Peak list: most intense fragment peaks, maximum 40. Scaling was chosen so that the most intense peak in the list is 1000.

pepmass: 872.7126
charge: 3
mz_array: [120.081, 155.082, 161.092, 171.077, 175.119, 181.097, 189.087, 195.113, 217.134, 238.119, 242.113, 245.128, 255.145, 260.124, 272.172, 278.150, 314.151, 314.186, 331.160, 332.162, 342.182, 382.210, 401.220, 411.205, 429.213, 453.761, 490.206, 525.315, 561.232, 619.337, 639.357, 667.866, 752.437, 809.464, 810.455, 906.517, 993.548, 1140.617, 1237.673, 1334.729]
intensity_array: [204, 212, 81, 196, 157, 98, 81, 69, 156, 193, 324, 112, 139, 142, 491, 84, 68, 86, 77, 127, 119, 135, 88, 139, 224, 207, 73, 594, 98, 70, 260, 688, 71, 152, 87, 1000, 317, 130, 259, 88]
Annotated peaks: 175.119 (y1 +R); 272.172 (y2 +P); 525.315 (y5 +PGV); 639.357 (y6 +N); 752.437 (y7 +L); 809.464 (y8 +G); 906.517 (y9 +P); 453.761 (y9++); 993.548 (y10 +S); 1140.617 (y11 +F); 1237.673 (y12 +P); 619.337 (y12++); 1334.729 (y13 +P); 667.866 (y13++); 189.087 (b2 +TS); 260.124 (b3 +A); 331.160 (b4 +A); 255.145 (y2-NH3); 171.077 (b2-H2O); 242.113 (b3-H2O); 561.232 (b6-H2O); 161.092 (a2); 155.082 (internal PG); 195.113 (internal PP); 217.134 (internal PF-CO); 245.128 (internal PF); 314.151 (internal PFS-H2O); 332.162 (internal PFS); 342.182 (internal PPF); 382.210 (internal PGLN); 429.213 (internal PPFS); 120.081 (imm F)
Call: TSAATM[Oxidation]SS[Phospho]NPGT[Phospho]PPFSPGLNPGVPR (30%); or TSAATM[Oxidation]S[Phospho]S[Phospho]NPGTPPFSPGLNPGVPR (25%); or TSAATM[Oxidation]S[Phospho]SNPGT[Phospho]PPFSPGLNPGVPR (15%); or TSAAT[Phospho]M[Oxidation]SS[Phospho]NPGTPPFSPGLNPGVPR (10%); or none of these (20%)
From protein: DUF1688-domain-containing protein (NCU01240, V5IMX0); Protein positions: 48-72; Species: Neurospora crassa; Observed mass: 2615.116 Da

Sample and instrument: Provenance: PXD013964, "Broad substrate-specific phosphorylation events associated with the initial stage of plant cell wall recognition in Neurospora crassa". The sample under study is from Neurospora crassa. Enzyme used for proteolysis: trypsin. Spectrometer: Q Exactive.